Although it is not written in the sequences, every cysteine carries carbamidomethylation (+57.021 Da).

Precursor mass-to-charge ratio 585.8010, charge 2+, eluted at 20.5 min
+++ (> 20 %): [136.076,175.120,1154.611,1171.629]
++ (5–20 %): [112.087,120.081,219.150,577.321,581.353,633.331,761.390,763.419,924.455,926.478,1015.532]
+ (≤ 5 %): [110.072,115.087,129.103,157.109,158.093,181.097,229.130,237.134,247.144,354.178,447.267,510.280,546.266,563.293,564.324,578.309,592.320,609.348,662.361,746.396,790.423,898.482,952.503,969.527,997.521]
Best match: FVYQGESGKR (0.99)
Elemental formula: C52H79N15O16; Mass error: +3.9 ppm; Matched intensity: 35%; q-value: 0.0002; Measured neutral mass: 1169.587 Da; Order not fixed by the main ion series: F1-V2, G5-E6, S7-K9
Fragment matches: 112.087 -> imm. R-NH3, 120.081 -> imm. F, 136.076 -> imm. Y, 157.109 -> y1-H2O+, 158.093 -> y1-NH3+, 175.120 -> y1+, 219.150 -> a2+, 229.130 -> b2-H2O+, 247.144 -> b2+, 447.267 -> y4+, 633.331 -> y6+, 761.390 -> y7+, 924.455 -> y8+

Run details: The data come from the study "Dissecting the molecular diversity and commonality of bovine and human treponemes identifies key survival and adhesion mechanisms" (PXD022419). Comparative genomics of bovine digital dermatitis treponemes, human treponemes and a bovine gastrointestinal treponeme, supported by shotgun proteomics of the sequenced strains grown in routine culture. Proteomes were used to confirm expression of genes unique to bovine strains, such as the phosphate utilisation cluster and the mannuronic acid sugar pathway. The sample: material: cell pellet. The digesting enzyme was trypsin. Mass spectrometer used: Q Exactive.